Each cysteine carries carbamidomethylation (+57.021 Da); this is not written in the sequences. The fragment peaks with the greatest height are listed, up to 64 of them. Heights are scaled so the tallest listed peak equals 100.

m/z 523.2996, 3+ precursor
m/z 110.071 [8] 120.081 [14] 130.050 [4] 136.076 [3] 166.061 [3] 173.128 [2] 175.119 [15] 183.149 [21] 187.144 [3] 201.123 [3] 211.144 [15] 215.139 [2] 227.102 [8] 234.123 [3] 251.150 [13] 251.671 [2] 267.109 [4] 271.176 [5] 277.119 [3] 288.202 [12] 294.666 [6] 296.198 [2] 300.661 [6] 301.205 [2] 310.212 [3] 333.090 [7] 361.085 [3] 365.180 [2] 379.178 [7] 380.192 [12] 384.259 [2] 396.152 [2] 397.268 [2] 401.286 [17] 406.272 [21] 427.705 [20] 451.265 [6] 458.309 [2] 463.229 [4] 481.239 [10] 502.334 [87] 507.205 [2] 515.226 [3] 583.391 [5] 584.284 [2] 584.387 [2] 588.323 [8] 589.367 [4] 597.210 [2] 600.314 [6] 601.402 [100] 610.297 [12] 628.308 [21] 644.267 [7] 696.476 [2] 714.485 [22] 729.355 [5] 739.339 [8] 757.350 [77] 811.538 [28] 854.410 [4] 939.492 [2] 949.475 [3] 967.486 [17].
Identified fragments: 175.119 (y1), 288.202 (y2), 401.286 (y3), 502.334 (y4), 251.671 (y4++), 601.402 (y5), 301.205 (y5++), 714.485 (y6), 811.538 (y7), 406.272 (y7++), 251.150 (b2), 380.192 (b3), 481.239 (b4), 628.308 (b5), 757.350 (b6), 379.178 (b6++), 854.410 (b7), 427.705 (b7++), 967.486 (b8), 271.176 (y2-NH3), 384.259 (y3-NH3), 583.391 (y5-H2O), 696.476 (y6-H2O), 397.268 (y7-H2O++), 463.229 (b4-H2O), 610.297 (b5-H2O), 739.339 (b6-H2O), 949.475 (b8-H2O), 600.314 (a5), 729.355 (a6), 939.492 (a8), 173.128 (int(VT-CO)), 183.149 (int(PL-CO)), 187.144 (int(TL-CO)), 201.123 (int(VT)), 211.144 (int(PL)), 215.139 (int(TL)), 227.102 (int(EP)), 267.109 (int(HE)), 277.119 (int(FE)), 310.212 (int(PLV)), 507.205 (int(ETFE)), 515.226 (int(HETF)), 110.071 (imm. H), 120.081 (imm. F)
Proposed peptide: IHETFEPLVTLLR (very strong)
Mods: none
Precursor mass error: -0.0 ppm
Backbone bonds with an ion: 11 of 12
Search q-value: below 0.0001

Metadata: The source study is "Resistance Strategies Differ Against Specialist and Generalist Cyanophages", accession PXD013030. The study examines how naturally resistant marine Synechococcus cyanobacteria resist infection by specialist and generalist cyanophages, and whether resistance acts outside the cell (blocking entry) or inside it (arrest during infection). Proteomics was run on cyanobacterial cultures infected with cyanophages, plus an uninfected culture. Conditions of this sample: organism: Synechococcus; treatment: uninfected. The digestion used trypsin. The spectra come from Q Exactive, and fragmentation was by HCD.